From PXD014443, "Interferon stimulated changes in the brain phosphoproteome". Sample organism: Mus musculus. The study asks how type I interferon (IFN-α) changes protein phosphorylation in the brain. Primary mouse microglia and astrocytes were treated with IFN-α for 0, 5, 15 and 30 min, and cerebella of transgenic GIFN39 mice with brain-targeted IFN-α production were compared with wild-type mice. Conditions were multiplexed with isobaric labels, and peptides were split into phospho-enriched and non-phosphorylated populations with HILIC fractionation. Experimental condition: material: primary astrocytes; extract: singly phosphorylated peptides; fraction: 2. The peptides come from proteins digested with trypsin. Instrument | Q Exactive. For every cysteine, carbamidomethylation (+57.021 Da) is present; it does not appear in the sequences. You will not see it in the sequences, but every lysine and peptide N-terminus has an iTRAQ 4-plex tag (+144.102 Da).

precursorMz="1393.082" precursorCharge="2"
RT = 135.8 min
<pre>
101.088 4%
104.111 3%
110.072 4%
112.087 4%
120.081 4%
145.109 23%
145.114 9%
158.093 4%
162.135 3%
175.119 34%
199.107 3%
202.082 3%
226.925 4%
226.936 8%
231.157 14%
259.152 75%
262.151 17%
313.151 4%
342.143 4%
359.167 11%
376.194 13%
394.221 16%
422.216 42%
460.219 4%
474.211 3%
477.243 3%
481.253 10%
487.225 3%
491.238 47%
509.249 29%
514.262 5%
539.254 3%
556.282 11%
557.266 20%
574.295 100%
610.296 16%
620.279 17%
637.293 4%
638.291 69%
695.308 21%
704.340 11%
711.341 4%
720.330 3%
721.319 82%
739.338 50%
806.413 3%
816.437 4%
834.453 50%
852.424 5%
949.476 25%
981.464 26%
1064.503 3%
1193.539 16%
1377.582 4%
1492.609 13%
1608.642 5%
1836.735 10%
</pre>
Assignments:
175.119	y1+ +R
262.151	y2+ +S
376.194	y3+ +N
477.243	y4+ +T
574.295	y5+ +P
834.453	y7+ +IF
949.476	y8+ +D
1064.503	y9+ +D
1193.539	y10+ +E
259.152	b1+ +N
422.216	b2+ +Y
509.249	b3+ +S
638.291	b4+ +E
739.338	b5+ +T
852.424	b6+ +I
981.464	b7+ +E
158.093	y1-NH3+
359.167	y3-NH3+
460.219	y4-NH3+
556.282	y5-H2O+
557.266	y5-NH3+
704.340	y6-NH3+
816.437	y7-H2O+
1377.582	y12-H3PO4+
1492.609	y13-H3PO4+
491.238	b3-H2O+
620.279	b4-H2O+
231.157	a1+
394.221	a2+
481.253	a3+
610.296	a4+
711.341	a5+
199.107	int PT
202.082	int NS
313.151	int PTN
112.087	immonium R-NH3
120.081	immonium F
145.109	whole tag
Proposed sequence: NYSETIEVDDS[Phospho]DEDDIFPTNSR
Confidence: very strong
Mods: phosphorylation on S11
Formula: C110[13C]3H170N28[15N]O51P
Theoretical neutral mass: 2784.1409 Da
Share of listed intensity explained: 82%
Bonds covered: 16 of 21
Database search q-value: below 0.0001
Source protein: Double-strand break repair protein MRE11 (Mre11, Q61216)
Species: Mus musculus
Precursor neutral mass: 2784.149 Da
Residues the ladder does not order: V8-D12, I16-F17